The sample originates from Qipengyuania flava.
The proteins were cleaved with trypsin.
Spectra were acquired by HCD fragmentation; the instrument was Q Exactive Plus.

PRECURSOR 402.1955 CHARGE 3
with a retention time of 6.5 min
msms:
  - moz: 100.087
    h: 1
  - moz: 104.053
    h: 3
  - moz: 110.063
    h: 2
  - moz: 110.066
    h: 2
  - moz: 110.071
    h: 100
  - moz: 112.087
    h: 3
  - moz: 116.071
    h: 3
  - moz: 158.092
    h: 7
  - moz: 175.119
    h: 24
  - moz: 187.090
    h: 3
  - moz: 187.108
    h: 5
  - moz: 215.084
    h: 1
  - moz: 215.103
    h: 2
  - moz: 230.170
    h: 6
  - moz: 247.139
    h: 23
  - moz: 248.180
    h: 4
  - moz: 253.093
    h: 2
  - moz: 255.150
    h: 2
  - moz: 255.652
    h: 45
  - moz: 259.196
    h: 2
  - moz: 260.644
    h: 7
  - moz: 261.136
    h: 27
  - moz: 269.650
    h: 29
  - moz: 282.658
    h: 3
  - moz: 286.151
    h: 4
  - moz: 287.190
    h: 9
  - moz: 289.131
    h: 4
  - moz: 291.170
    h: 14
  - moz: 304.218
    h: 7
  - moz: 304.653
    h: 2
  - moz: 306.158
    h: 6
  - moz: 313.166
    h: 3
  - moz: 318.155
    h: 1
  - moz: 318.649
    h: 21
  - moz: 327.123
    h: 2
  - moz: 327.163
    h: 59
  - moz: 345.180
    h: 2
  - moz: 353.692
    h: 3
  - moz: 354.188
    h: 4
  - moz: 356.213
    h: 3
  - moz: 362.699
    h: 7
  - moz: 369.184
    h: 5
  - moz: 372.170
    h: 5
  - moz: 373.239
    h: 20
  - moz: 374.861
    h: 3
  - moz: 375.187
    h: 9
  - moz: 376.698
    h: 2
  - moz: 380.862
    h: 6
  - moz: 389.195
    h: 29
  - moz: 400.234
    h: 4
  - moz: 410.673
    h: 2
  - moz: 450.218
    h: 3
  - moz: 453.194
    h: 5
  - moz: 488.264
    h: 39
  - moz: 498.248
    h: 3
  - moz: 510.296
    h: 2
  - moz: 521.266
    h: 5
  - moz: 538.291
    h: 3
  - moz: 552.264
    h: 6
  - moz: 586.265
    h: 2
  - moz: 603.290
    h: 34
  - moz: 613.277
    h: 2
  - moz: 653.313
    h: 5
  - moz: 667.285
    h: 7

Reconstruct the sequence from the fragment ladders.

Since the precursor at m/z 402.1955 has charge 3+, its neutral mass is 1203.565 Da.

With water plus a proton (19.018) as the starting point, the y ladder from the C-terminus reads:
y1 175.119: +156.101 = R
y2 306.158: +131.039 = M
y3 453.194: +147.036 = M(+15.99)
y4 552.264: +99.070 = V
y5 667.285: +115.021 = D
What is left from the last y ion to MH+: 537.29 = residues left unassigned

Reading the b ions from the N-terminus, with a proton (1.007) as the start:
b1 287.190: +286.183 = G with the terminal +229.16
b3 538.291: +251.101 = a gap, perhaps H + N
b4 653.313: +115.022 = D

Putting the steps together: (+229.16)-G<251.101>DVM(+15.99)MR. This is not a full sequence.

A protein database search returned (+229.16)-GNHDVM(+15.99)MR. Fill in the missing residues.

NH accounts for the 251.101 gap (calc. 251.102).
Peptide mass: 1203.569 Da (calculated).

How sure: very strong, 99%
Peak annotations: imm(M) (104.053), imm(H) (110.071), imm(R-NH3) (112.087), y1-NH3 (158.092), y1 (175.119), int(DV-CO) (187.108), int(DV) (215.103), whole tag (230.170), int(HD) (253.093), a1 (259.196), b3-H2O++ (260.644), b3-NH3++ (261.136), b3++ (269.650), b1 (287.190), y2-NH3 (289.131), y2 (306.158), b4-H2O++ (318.155), b4-NH3++ (318.649), b4++ (327.163), a2 (373.239), b5++ (376.698), parent-CH4SO+++ (380.862), y3-CH4SO (389.195), b6++ (450.218), y3 (453.194), y4-CH4SO (488.264), a3 (510.296), b3-NH3 (521.266), b3 (538.291), y4 (552.264), y5-CH4SO (603.290), b4 (653.313), y5 (667.285)